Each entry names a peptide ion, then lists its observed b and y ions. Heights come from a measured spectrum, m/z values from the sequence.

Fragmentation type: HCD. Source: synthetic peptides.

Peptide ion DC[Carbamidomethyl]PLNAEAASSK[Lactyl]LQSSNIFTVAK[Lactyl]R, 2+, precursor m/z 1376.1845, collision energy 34
175.119 82 y1+
375.235 20 y2+
446.272 100 y3+
545.341 29 y4+
646.388 54 y5+
793.457 57 y6+
906.541 27 y7+
1107.616 40 y9+
1194.648 73 y10+
1322.706 48 y11+
1435.790 62 y12+
1635.906 23 y13+
1722.938 23 y14+
1809.970 32 y15+

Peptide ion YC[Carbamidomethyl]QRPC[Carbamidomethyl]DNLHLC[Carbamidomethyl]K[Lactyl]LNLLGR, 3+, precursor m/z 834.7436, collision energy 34
175.119 100 y1+
232.140 27 y2+
345.224 22 y3+
458.309 21 y4+
572.352 50 y5+
685.436 62 y6+
885.552 71 y7+
965.940 27 b14++
1094.414 76 b8+

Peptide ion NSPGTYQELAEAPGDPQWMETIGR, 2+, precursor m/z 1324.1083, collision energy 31
175.119 8 y1+
202.082 4 b2+
232.140 27 y2+
299.135 3 b3+
345.224 8 y3+
356.156 1 b4+
446.272 18 y4+
457.204 4 b5+
575.315 12 y5+
620.267 6 b6+
693.827 1 y12++
706.355 12 y6+
729.346 1 y13++
748.326 6 b7+
877.369 11 b8+
892.435 13 y7+
950.449 1 y17++
990.453 14 b9+
1020.493 2 y8+
1061.490 14 b10+
1117.546 100 y9+
1190.532 10 b11+
1223.571 20 y22++
1232.573 5 y10+
1261.570 14 b12+
1289.594 4 y11+
1358.622 1 b13+
1386.647 94 y12+
1415.644 1 b14+
1457.684 31 y13+
1530.671 1 b15+
1586.727 14 y14+
1657.764 15 y15+
1770.848 6 y16+
1899.891 2 y17+

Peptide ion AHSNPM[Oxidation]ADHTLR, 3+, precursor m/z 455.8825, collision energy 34
175.119 34 y1+
209.103 100 b2+
389.251 25 y3+
478.735 30 y8++
526.310 69 y4+
712.374 50 y6+

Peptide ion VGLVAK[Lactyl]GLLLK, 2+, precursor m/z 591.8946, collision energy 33
147.113 12 y1+
157.097 13 b2+
260.197 12 y2+
270.181 55 b3+
369.250 4 b4+
372.255 2 y6++
373.281 14 y3+
407.773 4 y7++
440.287 2 b5+
457.308 5 y8++
486.365 5 y4+
513.850 1 y9++
543.386 32 y5+
697.424 1 b7+
743.503 33 y6+
810.508 2 b8+
814.540 100 y7+
913.608 51 y8+
923.592 1 b9+
1026.692 7 y9+
1083.714 26 y10+

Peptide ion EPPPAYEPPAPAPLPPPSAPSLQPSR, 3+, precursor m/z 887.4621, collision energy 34
175.119 21 y1+
227.103 5 b2+
359.204 6 y3+
392.719 7 y7++
487.262 4 y4+
520.280 13 y10++
568.807 100 y11++
617.333 86 y12++
655.309 14 b6+
784.351 14 b7+
784.431 36 y7+
855.468 10 y8+
942.500 14 y9+
1039.553 69 y10+
1049.494 30 b10+
1136.606 56 y11+
1217.584 19 b12+
1233.659 83 y12+
1346.743 12 y13+
1427.721 7 b14+
1443.795 8 y14+

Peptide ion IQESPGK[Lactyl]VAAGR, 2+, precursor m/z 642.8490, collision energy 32
175.119 99 y1+
232.140 8 y2+
242.150 100 b2+
303.178 7 y3+
371.193 29 b3+
374.215 19 y4+
414.240 17 y8++
457.756 5 y9++
458.225 8 b4+
473.283 15 y5+
586.307 3 y11++
673.399 18 y6+
730.421 6 y7+
827.473 92 y8+
914.505 35 y9+
1043.548 75 y10+
1171.607 1 y11+